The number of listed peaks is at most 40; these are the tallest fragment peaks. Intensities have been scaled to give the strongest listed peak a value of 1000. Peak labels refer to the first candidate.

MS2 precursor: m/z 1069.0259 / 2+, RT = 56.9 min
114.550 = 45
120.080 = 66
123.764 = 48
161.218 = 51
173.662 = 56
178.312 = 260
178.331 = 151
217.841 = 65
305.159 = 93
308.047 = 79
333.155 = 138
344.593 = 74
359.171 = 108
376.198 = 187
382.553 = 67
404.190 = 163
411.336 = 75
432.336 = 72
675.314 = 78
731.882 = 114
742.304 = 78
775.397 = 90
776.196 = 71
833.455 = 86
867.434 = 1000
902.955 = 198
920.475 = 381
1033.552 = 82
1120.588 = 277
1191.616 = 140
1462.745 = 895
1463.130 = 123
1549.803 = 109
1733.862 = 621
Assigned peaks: y_8 = 833.455 | y_9 = 920.475 | y_10 = 1033.552 | y_11 = 1120.588 | y_12 = 1191.616 | y_15 = 1462.745 | y_15++ = 731.882 | y_16 = 1549.803 | y_16++ = 775.397 | y_18 = 1733.862 | y_18++ = 867.434 | y_19++ = 902.955 | b_4 = 333.155 | b_5 = 404.190 | b_8 = 675.314 | a_4 = 305.159 | a_5 = 376.198 | immonium F = 120.080
Proposed peptide: AGGFAPSSPSSASISSSNSGLLR
Assignment confidence: probable, 90%
PTMs: none | Chemical formula: C89H145N27O34 | Calculated mass: 2136.0447 Da | Mass error: -3.5 ppm | Explained intensity: 77% | Backbone bonds with an ion: 9 of 22 | Neutral mass: 2136.037 Da

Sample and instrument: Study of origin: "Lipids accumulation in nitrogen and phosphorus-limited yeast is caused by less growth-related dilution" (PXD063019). The study's record names Yarrowia lipolytica and Rhodotorula toruloides. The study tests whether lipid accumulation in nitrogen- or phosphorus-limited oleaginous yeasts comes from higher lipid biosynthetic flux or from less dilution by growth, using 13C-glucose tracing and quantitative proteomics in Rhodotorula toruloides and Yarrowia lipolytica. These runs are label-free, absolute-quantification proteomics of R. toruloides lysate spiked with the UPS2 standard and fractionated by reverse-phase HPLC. Conditions of this sample: strain: IFO0880; material: cells; method: label-free data-dependent acquisition, Orbitrap Fusion Lumos. Protein cleavage by trypsin. Fragmented by HCD.